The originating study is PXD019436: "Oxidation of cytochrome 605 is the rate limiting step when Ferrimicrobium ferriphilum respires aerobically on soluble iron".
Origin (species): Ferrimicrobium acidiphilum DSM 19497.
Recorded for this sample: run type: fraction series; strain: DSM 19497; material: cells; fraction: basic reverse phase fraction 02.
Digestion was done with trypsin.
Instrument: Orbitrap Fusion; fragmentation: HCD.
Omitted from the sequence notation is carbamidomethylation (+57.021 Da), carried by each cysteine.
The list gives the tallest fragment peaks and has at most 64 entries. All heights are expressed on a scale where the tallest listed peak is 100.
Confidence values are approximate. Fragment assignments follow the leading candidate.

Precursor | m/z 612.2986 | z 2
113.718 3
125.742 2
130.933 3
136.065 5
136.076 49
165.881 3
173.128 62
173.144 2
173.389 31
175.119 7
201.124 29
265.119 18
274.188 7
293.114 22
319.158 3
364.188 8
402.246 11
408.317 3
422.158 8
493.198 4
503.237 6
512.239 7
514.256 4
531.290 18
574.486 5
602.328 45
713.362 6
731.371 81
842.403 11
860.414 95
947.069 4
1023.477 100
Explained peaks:
ion	m/z
y1 +R	175.119
y2 +V	274.188
y3 +Q	402.246
y4 +E	531.290
y5 +A	602.328
y6 +E	731.371
y7 +E	860.414
y8 +Y	1023.477
y8++	512.239
b2 +SL	201.124
b3 +Y	364.188
y6-H2O	713.362
y7-H2O	842.403
y8-H2O++	503.237
a2	173.128
int YE-CO	265.119
int YE	293.114
int YEE	422.158
int YEEA	493.198
imm(Y)	136.076
Best match: SLYEEAEQVR, 99%
PTMs: none | Calculated monoisotopic mass: 1222.5830 Da | Error: -0.3 ppm | Matched intensity: 90% | Bond coverage: 8 of 9 | Source protein: Glutamyl-tRNA reductase (hemA, A0A0D8FWJ8) | Protein positions: 345-354 | Organism: Ferrimicrobium acidiphilum | Precursor neutral mass: 1222.583 Da | Residues the ladder does not order: S1-L2